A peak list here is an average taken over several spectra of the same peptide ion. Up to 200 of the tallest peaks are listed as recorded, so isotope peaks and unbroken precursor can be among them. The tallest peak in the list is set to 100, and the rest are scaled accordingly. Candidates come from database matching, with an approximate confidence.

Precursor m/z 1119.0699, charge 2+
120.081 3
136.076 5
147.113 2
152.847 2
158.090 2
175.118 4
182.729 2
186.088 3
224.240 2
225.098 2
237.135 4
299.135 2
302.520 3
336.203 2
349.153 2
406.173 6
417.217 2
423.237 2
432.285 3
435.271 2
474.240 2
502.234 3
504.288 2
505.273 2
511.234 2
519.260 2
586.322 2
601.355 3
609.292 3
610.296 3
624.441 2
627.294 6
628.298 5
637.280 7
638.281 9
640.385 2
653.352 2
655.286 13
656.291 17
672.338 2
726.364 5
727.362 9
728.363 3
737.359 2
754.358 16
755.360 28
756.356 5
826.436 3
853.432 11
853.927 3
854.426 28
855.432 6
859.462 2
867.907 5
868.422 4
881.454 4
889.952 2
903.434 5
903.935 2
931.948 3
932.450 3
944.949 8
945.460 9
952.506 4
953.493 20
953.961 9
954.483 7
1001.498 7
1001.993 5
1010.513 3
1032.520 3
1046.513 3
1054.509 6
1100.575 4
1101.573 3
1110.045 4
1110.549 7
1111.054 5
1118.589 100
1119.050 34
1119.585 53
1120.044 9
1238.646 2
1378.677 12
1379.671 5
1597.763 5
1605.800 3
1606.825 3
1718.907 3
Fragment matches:
120.081 → Imm-F
136.076 → Imm-Y
147.113 → y1
158.090 → a2
186.088 → b2
349.153 → b3
406.173 → b4
423.237 → HATI internal
432.285 → y4
502.234 → b5-NH3
519.260 → b5
640.385 → y6
672.338 → b7-NH3
859.462 → b9
867.907 → b16++
868.422 → b16++ M+1
903.434 → b17++
903.935 → b17++ M+1
944.949 → b18-H2O++
945.460 → b18-H2O++ M+1
953.961 → b18++
1001.498 → b19-H2O++
1001.993 → b19-H2O++ M+1
1010.513 → b19++
1110.549 → prec-NH3++
1111.054 → prec-NH3++ M+1
1378.677 → y12
1379.671 → y12 M+1
1597.763 → b15
1605.800 → y15
1606.825 → y15 M+1
1718.907 → y16
Top candidate: NAYGILGGIPQSEFQHATIAK plus a sodium ion in place of a proton (+21.982 Da), site not determined (prob. 99%)
Protein match: Inducible lysine decarboxylase (cadA, P0A9H3); Residues: 267-287

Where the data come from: Origin (species): Escherichia coli. Peptides were fragmented with HCD.